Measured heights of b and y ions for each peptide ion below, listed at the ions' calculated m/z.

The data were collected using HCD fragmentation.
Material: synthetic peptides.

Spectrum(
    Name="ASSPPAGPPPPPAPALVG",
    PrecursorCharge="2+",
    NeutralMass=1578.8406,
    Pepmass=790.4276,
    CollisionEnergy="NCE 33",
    mz=np.array([159.0764, 175.1077, 288.1918, 343.1612, 456.2816, 511.2511, 568.2725, 665.3253, 721.4243, 762.3781, 818.4771, 859.4308, 915.5298, 956.4836, 1012.5826, 1069.6040, 1124.5735, 1292.6633]),
    intensity=np.array([2, 15, 5, 5, 17, 16, 22, 13, 10, 16, 11, 12, 9, 8, 6, 4, 100, 23]),
    label=["b2", "y2", "y3", "b4", "y5", "b6", "b7", "b8", "y8", "b9", "y9", "b10", "y10", "b11", "y11", "y12", "b13", "b15"]
)

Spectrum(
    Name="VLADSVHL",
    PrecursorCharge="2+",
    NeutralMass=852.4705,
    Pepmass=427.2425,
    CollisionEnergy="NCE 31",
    mz=np.array([213.1598, 269.1608, 368.2292, 455.2613, 570.2882, 641.3253, 754.4094]),
    intensity=np.array([26, 100, 5, 9, 11, 68, 19]),
    label=["b2", "y2", "y3", "y4", "y5", "y6", "y7"]
)

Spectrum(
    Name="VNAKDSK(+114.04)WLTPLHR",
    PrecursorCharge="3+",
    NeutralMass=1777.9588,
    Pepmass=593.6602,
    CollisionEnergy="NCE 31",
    mz=np.array([175.1190, 214.1186, 261.6610, 285.1557, 312.1779, 413.2507, 425.2619, 522.3147, 528.2776, 578.8091, 615.3097, 623.3624, 629.3329, 683.8649, 736.4464, 747.9124, 783.4310, 840.4525, 857.4476, 922.5258, 1043.5269]),
    intensity=np.array([17, 19, 16, 6, 14, 2, 6, 100, 5, 8, 6, 73, 8, 5, 36, 9, 24, 25, 9, 20, 4]),
    label=["y1", "b2", "y4²⁺", "b3", "y2", "b4", "y3", "y4", "b5", "b9²⁺", "b6", "y5", "b10²⁺", "y10²⁺", "y6", "y11²⁺", "y12²⁺", "y13²⁺", "b7", "y7", "b8"]
)

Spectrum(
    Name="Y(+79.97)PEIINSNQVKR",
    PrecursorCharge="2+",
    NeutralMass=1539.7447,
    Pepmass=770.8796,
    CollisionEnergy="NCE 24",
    mz=np.array([175.1190, 303.2139, 341.0897, 470.1323, 530.3409, 536.3171, 583.2164, 600.8384, 644.3839, 649.3647, 696.3004, 731.4158, 810.3433, 845.4588, 958.5428, 1071.6270, 1200.6696, 1238.5453, 1366.6403]),
    intensity=np.array([51, 13, 48, 17, 3, 17, 48, 41, 11, 28, 34, 23, 10, 72, 100, 25, 12, 15, 9]),
    label=["y1", "y2", "b2", "b3", "y4", "y9²⁺", "b4", "y10²⁺", "y5", "y11²⁺", "b5", "y6", "b6", "y7", "y8", "y9", "y10", "b10", "b11"]
)

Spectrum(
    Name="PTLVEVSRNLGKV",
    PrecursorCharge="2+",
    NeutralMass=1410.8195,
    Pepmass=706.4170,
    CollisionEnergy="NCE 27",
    mz=np.array([199.1077, 246.1812, 303.2027, 312.1918, 411.2602, 416.2867, 498.7773, 530.3297, 540.3028, 550.8248, 555.3193, 583.8300, 607.3668, 639.3712, 647.8775, 657.8906, 686.4308, 773.4628, 872.5312, 882.5043, 996.5472, 1001.5738, 1100.6422, 1109.6313, 1166.6528, 1213.7263]),
    intensity=np.array([26, 18, 25, 33, 26, 4, 11, 4, 24, 4, 4, 5, 37, 17, 100, 21, 7, 30, 29, 5, 8, 57, 36, 20, 25, 20]),
    label=["b2", "y2", "y3", "b3", "b4", "y4", "b9²⁺", "y5", "b5", "y10²⁺", "b10²⁺", "b11²⁺", "y11²⁺", "b6", "b12²⁺", "y12²⁺", "y6", "y7", "y8", "b8", "b9", "y9", "y10", "b10", "b11", "y11"]
)

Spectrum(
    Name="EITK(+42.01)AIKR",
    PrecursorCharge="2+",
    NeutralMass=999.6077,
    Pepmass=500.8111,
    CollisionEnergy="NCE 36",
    mz=np.array([175.1190, 243.1339, 303.2139, 329.2239, 379.7478, 416.2980, 436.2898, 487.3351, 657.4406, 758.4883, 871.5724]),
    intensity=np.array([34, 9, 18, 16, 32, 23, 5, 77, 39, 100, 2]),
    label=["y1", "b2", "y2", "y5²⁺", "y6²⁺", "y3", "y7²⁺", "y4", "y5", "y6", "y7"]
)

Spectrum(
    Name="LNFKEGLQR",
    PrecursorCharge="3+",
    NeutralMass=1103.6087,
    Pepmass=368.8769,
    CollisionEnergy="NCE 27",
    mz=np.array([175.1190, 228.1343, 303.1775, 365.7140, 416.2616, 439.2481, 473.2831, 496.2696, 602.3256, 689.3617, 730.4206, 877.4890]),
    intensity=np.array([13, 9, 23, 43, 6, 41, 61, 54, 100, 1, 32, 2]),
    label=["y1", "b2", "y2", "y6²⁺", "y3", "y7²⁺", "y4", "y8²⁺", "y5", "b6", "y6", "y7"]
)

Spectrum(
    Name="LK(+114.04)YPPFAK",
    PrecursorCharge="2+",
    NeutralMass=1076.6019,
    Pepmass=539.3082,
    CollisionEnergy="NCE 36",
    mz=np.array([147.1128, 218.1499, 308.6763, 356.2292, 365.2183, 462.2711, 482.7662, 519.2925, 559.3239, 616.3453, 722.3872, 860.4665, 964.5251]),
    intensity=np.array([13, 13, 5, 7, 6, 30, 2, 15, 100, 5, 40, 2, 4]),
    label=["y1", "y2", "b4²⁺", "b2", "y3", "y4", "y7²⁺", "b3", "y5", "b4", "y6", "b6", "y7"]
)

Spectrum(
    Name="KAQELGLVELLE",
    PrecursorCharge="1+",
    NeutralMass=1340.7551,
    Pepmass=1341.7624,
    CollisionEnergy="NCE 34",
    mz=np.array([200.1394, 261.1445, 328.1979, 457.2405, 570.3246, 627.3461, 740.4301, 839.4985, 968.5411, 1081.6252, 1194.7092]),
    intensity=np.array([5, 3, 14, 21, 60, 28, 91, 100, 75, 71, 42]),
    label=["b2", "y2", "b3", "b4", "b5", "b6", "b7", "b8", "b9", "b10", "b11"]
)

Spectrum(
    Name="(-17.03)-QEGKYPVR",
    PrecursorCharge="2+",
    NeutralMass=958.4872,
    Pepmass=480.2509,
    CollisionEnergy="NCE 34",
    mz=np.array([175.1190, 241.0819, 274.1874, 331.7029, 360.2136, 371.2401, 426.1983, 534.3035, 589.2617, 662.3984, 686.3144, 719.4199, 785.3828]),
    intensity=np.array([22, 4, 3, 3, 8, 100, 7, 72, 26, 2, 2, 6, 2]),
    label=["y1", "b2", "y2", "y5²⁺", "y6²⁺", "y3", "b4", "y4", "b5", "y5", "b6", "y6", "b7"]
)